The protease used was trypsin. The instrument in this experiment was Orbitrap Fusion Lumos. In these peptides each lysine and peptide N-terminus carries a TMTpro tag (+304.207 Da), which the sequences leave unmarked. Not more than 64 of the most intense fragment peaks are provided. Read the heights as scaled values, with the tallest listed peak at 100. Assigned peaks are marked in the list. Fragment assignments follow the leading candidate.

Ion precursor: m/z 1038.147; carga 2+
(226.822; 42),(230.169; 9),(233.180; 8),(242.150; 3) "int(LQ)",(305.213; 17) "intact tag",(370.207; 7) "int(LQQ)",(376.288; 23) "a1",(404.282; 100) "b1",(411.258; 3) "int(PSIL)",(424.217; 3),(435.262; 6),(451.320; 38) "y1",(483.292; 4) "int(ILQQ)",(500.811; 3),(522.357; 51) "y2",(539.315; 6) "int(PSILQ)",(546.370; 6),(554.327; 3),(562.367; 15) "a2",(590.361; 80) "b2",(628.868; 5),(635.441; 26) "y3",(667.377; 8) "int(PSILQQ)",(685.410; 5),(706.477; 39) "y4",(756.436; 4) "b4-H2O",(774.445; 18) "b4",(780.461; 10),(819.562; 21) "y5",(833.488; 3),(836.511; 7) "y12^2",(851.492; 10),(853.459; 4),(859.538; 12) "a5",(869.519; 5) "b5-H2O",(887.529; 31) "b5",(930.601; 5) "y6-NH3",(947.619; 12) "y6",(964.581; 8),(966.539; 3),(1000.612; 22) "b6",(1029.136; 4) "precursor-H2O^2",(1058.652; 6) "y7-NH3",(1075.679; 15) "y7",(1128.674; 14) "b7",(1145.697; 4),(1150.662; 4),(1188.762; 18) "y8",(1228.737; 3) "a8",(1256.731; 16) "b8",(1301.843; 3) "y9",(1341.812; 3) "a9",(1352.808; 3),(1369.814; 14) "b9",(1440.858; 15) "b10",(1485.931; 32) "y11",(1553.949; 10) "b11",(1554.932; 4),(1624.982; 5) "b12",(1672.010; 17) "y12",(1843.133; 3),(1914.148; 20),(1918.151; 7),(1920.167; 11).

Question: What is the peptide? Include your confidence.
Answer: VWPSILQQIAIAK
Estimated probability: 99%

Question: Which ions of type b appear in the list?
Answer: b1, b2, b4, b5, b6, b7, b8, b9, b10, b11 and b12.

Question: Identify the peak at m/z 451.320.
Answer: m/z: 451.320 | Ion: y1 | Description: the last residue (K), charge 1+